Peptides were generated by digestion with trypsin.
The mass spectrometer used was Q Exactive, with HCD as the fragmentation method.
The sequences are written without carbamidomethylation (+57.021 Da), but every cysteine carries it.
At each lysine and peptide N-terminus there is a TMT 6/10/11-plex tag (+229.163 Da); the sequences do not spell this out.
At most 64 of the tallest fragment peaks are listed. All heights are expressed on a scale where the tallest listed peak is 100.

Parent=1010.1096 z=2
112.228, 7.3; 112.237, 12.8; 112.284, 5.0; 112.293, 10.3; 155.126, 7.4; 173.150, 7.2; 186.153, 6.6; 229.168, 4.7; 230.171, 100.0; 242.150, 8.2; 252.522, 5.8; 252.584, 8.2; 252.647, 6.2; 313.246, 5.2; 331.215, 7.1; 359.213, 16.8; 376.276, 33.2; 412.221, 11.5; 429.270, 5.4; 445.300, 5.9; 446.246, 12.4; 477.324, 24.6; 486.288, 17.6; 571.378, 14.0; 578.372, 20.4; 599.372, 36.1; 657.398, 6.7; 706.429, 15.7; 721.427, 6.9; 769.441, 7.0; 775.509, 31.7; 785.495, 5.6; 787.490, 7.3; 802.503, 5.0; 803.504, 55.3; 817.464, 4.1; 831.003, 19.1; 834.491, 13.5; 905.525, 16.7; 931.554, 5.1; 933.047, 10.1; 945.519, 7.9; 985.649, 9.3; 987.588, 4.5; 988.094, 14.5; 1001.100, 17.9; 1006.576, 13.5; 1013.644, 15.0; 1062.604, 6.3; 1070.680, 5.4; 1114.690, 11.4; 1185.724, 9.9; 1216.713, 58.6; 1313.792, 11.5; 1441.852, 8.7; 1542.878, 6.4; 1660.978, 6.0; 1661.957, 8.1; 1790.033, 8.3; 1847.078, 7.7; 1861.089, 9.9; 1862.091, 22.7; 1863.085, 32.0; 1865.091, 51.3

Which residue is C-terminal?
K (lysine).

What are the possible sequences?
ESKPLTAQQTTK 99%

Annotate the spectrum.
cleaved tag (230.17); a1 (331.22); b1 (359.21); y1 (376.28); SK internal (445.30); b2 (446.25); y2 (477.32); y3 (578.37); b8++ (657.40); y4 (706.43); b9++ (721.43); a3 (775.51); b3-H2O (785.50); y10++ (787.49); b3 (803.50); y5-NH3 (817.46); y11++ (831.00); y5 (834.49); y6 (905.53); a5 (985.65); prec-H2O++ (1001.10); y7 (1006.58); b5 (1013.64); b6 (1114.69); b7 (1185.72); y9 (1216.71); b8 (1313.79); b9 (1441.85); b10 (1542.88)